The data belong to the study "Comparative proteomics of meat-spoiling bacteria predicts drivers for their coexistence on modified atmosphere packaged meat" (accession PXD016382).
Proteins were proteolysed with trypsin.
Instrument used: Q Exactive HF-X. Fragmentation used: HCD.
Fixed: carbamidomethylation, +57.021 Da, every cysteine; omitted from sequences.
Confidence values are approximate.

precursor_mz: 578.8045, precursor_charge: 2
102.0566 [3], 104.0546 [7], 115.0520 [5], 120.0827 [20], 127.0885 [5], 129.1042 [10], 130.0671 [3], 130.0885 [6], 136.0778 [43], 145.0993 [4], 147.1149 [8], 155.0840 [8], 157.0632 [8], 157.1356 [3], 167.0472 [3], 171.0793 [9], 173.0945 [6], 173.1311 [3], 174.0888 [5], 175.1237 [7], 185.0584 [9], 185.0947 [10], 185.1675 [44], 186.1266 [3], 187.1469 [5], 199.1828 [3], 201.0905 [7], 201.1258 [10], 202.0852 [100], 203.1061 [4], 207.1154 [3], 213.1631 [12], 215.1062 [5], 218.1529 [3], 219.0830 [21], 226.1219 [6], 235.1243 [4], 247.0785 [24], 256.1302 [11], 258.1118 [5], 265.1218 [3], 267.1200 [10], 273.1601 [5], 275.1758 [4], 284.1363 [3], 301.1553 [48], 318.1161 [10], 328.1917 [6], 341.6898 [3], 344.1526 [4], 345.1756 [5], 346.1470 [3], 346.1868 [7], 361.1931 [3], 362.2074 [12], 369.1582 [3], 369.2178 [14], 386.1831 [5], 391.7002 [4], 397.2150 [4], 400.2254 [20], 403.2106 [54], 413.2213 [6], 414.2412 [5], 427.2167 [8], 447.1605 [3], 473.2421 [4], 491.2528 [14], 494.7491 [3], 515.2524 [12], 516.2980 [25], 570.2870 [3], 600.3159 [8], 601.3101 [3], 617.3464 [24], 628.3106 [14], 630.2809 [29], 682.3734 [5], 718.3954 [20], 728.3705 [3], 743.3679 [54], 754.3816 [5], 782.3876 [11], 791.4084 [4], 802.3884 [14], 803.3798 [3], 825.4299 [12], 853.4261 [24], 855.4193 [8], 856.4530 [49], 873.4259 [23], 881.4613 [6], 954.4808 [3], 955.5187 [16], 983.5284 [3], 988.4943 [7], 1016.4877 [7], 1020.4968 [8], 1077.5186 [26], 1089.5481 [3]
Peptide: SNVLLDDVN[Ammonia-loss]GK (0.65)
Interpreted peaks: 129.1042: y1-H2O, 130.0885: y1-NH3, 147.1149: y1, 174.0888: a2, 185.0584: b2-NH3, 186.1266: y2-H2O, 202.0852: b2, 273.1601: a3, 301.1553: b3, 344.1526: int LDD, 397.2150: b4-NH3, 400.2254: y4, 414.2412: b4, 515.2524: y5, 570.2870: prec-NH3 2+, 630.2809: y6, 743.3679: y7, 856.4530: b8, 955.5187: y9